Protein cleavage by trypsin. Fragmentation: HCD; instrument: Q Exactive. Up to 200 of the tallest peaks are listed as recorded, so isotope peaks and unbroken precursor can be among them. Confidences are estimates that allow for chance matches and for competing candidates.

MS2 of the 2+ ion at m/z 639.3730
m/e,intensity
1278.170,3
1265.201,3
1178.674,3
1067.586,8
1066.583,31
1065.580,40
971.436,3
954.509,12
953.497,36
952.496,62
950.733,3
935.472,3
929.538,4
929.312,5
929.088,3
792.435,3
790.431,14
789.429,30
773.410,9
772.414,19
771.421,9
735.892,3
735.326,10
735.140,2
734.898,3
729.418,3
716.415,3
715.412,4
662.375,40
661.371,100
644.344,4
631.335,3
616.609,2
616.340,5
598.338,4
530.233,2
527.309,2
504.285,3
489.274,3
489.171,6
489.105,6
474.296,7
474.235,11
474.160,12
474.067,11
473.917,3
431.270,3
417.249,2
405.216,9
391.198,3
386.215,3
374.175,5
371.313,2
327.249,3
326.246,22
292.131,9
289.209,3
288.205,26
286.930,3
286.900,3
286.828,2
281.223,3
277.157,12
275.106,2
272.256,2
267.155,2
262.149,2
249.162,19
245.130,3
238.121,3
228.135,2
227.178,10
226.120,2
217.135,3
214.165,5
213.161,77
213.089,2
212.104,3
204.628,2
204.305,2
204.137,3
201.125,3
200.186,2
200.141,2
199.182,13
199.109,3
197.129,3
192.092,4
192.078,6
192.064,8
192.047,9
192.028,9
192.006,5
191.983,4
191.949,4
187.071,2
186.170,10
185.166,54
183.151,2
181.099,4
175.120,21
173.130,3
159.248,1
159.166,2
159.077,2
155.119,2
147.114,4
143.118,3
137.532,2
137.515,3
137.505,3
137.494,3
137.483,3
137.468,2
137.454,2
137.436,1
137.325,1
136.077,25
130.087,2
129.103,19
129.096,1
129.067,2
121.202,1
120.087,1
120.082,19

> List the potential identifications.
VLLYQPFELR
Reliability: near certain

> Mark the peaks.
y(1) (175.120) | y(2) (288.205) | y(3) (417.249) | y(5) (661.371) | y(6) (789.429) | y(7) (952.496) | y(8) (1065.580) | y(9) (1178.674) | b(2) (213.161) | b(3) (326.246) | y(5)-NH3 (644.344) | y(6)-H2O (771.421) | y(6)-H2O++ (386.215) | y(7)-NH3 (935.472) | a(2) (185.166) | internal-LL-CO (199.182) | internal-PF-CO (217.135) | internal-QP (226.120) | internal-LL (227.178) | internal-PF (245.130) | internal-LY-CO (249.162) | internal-LY (277.157) | internal-YQ (292.131) | internal-PFE (374.175) | internal-LYQ (405.216) | immonium F (120.082) | immonium Y (136.077) | a(2) isotope (186.170) | internal-LL-CO isotope (200.186) | b(2) isotope (214.165) | y(2) isotope (289.209) | b(3) isotope (327.249) | y(5) isotope (662.375) | y(6) isotope (790.431) | y(7) isotope (953.497) | y(7) 2nd isotope (954.509) | y(8) isotope (1066.583) | y(8) 2nd isotope (1067.586)

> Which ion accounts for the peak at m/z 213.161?
Peak at m/z 213.161, assigned b(2): the first 2 residues (VL), charge 1+.